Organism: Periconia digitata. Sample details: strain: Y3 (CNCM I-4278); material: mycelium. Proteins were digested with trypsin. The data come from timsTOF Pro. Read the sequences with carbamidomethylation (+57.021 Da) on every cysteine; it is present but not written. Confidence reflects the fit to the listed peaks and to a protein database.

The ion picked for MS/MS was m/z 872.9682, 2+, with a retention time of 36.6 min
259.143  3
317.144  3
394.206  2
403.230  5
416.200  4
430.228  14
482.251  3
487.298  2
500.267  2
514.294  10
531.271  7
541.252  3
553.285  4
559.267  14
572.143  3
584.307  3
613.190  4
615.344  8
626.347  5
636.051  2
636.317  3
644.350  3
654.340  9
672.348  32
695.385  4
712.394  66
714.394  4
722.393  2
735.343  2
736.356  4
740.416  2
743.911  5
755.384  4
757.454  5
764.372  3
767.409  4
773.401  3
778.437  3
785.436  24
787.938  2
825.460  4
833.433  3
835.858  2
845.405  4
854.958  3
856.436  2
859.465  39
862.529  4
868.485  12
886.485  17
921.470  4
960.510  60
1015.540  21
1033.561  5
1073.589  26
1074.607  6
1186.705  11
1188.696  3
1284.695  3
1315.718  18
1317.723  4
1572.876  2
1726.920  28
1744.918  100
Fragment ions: 317.144 (b4), 430.228 (b5), 514.294 (y5), 531.271 (a6), 541.252 (b6-H2O), 559.267 (b6), 615.344 (y6), 654.340 (b7-H2O), 672.348 (b7), 712.394 (y7), 785.436 (b8), 859.465 (y8), 868.485 (b9-H2O), 886.485 (b9), 960.510 (y9), 1015.540 (b10-H2O), 1033.561 (b10), 1073.589 (y10), 1315.718 (y12), 1572.876 (y15)
Suggested sequence: ATSGIELLTFPTPNGVK (near certain)
Mods: none
Precursor mass error: -10.8 ppm
From protein: Glutathione S-transferase II (PDIGIT_LOCUS14204, A0A9W4XWK6)
Position in protein: 47-63
Observed mass: 1743.922 Da